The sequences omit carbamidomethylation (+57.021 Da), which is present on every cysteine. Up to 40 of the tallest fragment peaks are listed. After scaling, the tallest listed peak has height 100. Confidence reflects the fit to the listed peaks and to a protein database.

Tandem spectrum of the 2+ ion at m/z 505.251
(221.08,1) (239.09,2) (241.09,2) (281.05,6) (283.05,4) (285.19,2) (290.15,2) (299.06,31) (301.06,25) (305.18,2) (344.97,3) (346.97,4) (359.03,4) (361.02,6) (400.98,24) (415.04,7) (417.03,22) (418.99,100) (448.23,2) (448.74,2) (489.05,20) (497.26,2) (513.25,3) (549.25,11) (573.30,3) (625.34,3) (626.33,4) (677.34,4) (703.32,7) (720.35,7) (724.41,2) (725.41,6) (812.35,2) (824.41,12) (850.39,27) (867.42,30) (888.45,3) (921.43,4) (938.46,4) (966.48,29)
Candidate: AAFK[+43.0058]DEGTK (90%)
Modifications: carbamylation on K4
Chemical formula: C43H68N12O16
Calculated monoisotopic mass: 1008.4876 Da
Matched intensity: 22%
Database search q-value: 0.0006
Neutral mass: 1008.487 Da
Order not fixed by the main ion series: D5-E6, G7-K9
Annotation:
mz,ion
290.15,b3
305.18,y3
549.25,y5
703.32,y6-17
720.35,y6
850.39,y7-17
867.42,y7
921.43,y8-17
938.46,y8

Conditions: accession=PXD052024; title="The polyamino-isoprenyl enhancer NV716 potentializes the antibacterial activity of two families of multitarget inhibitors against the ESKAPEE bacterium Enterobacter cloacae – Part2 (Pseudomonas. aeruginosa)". The sample comes from Pseudomonas aeruginosa BWHPSA046. The sample: strain: PAO1; material: total cell lysate; extract: streptavidin enrichment of desthiobiotin-clicked proteins. Cleavage enzyme: trypsin. The data come from Q Exactive Plus. Where isotope peaks gave a fragment's charge, it was converted to its singly charged m/z.